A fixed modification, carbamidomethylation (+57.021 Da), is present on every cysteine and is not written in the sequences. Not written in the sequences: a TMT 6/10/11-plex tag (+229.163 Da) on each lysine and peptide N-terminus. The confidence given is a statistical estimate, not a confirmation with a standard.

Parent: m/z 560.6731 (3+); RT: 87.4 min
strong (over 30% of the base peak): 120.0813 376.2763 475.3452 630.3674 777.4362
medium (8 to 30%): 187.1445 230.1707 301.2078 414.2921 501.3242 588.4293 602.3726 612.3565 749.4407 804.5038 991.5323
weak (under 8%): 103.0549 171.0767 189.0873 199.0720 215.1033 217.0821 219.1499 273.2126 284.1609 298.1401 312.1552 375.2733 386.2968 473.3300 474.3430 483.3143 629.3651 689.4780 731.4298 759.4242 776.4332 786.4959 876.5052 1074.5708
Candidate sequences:
1) ALSEFVDTLVK - high, 99%
Modified residues: only the fixed ones
Formula: C72[13C]8H132N14[15N]2O22
Precursor mass error: +3.8 ppm
Matched intensity: 93%
Cleavages seen: 10 of 10
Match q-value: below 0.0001
Organism: Mus musculus
What each peak is: b4 (630.3674); y2 (475.3452); imm F (120.0813); b5 (777.4362); y1 (376.2763); tag ion (230.1707); b3 (501.3242); a4 (602.3726); b2 (414.2921); a5 (749.4407); b1 (301.2078); b7 (991.5323); y3 (588.4293); y5 (804.5038); b4-H2O (612.3565); y4 (689.4780); b6 (876.5052); int SE-H2O (199.0720); b8-H2O (1074.5708); b3-H2O (483.3143); int SE (217.0821); a1 (273.2126); int VD (215.1033); y5-H2O (786.4959); a2 (386.2968); b5-H2O (759.4242); a3 (473.3300); int SE-CO (189.0873)

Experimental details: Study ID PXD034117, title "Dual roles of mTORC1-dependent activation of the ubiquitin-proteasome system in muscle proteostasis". The analysed material came from Mus musculus. The sample: material: skeletal muscle. The digestion used trypsin. Instrument = Q Exactive HF.